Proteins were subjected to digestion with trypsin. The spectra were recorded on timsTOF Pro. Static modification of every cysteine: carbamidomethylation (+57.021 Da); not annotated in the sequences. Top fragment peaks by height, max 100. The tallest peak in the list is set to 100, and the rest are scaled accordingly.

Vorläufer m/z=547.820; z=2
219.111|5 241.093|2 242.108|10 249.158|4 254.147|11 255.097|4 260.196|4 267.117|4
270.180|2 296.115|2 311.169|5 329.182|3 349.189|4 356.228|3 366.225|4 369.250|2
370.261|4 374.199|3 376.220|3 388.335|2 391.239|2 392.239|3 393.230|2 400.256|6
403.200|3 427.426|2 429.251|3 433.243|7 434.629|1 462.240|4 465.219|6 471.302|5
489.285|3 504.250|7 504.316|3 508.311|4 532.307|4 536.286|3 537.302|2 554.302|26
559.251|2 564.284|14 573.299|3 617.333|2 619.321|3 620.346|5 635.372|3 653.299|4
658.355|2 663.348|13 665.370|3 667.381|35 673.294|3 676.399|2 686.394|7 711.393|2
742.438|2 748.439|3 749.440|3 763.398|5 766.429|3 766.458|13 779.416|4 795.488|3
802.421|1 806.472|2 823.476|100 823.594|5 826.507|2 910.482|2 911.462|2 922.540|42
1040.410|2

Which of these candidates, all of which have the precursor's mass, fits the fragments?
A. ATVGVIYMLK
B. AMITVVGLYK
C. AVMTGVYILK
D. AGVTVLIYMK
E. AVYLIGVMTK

A, that is, ATVGVIYMLK. Matches among the b and y ions: 8 for A, 0 for B, 2 for C, 4 for D and 0 for E.

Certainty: very high
Assigned peaks:
254.15: b3-H2O
260.20: y2
270.18: int(GVI)
311.17: b4-H2O
329.18: b4
369.25: int(VGVI)
391.24: y3
433.24: int(GVIY)
554.30: y4
667.38: y5
686.39: b7-H2O
749.44: y6-NH3
766.46: y6
823.48: y7
922.54: y8